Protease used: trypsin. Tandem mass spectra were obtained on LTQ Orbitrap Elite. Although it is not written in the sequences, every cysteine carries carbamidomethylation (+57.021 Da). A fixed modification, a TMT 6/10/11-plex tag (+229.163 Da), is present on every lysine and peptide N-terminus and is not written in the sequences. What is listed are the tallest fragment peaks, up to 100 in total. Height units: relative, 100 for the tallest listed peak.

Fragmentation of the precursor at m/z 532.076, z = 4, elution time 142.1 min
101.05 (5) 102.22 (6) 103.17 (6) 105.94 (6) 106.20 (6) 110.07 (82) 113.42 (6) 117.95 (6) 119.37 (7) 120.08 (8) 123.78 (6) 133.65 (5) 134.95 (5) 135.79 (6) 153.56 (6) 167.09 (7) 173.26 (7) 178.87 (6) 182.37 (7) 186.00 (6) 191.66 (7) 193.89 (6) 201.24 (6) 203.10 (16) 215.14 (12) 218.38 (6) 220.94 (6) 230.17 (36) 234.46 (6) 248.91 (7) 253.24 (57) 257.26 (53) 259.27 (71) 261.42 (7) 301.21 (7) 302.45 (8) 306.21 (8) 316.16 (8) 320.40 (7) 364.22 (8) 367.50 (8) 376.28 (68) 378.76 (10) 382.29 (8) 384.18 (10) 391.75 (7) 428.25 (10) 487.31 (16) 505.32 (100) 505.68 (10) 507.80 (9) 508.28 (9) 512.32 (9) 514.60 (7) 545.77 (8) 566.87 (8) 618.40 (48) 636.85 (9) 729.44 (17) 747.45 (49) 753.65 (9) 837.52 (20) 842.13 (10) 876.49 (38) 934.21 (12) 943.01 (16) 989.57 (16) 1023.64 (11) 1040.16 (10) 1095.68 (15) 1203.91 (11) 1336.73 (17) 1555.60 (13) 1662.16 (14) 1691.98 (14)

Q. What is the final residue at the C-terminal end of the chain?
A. K, that is, lysine.

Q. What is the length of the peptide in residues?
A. Peptide length = 12 residues.

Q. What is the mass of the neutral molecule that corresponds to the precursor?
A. Multiplying (m/z − 1.00728) by 4 gives a neutral mass of 2124.275 Da.

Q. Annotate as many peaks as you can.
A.
505.32 y2
110.07 H immonium
376.28 y1
747.45 y4
618.40 y3
876.49 y5
230.17 tag ion
729.44 y4-H2O
1336.73 y9-H2O
989.57 y6
487.31 y2-H2O
1023.64 b5
512.32 b5^2
301.21 b1

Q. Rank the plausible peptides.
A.
- ALKDHLLEELEK: secure, 99%

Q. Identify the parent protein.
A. Uncharacterized protein (MGAL_10B042749, A0A8B6CGA0), residues 131 to 142.

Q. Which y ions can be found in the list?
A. y1, y2, y3, y4, y5 and y6.

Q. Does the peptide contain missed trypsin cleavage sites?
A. It contains 1, located after K3.

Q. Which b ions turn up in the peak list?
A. b1 and b5.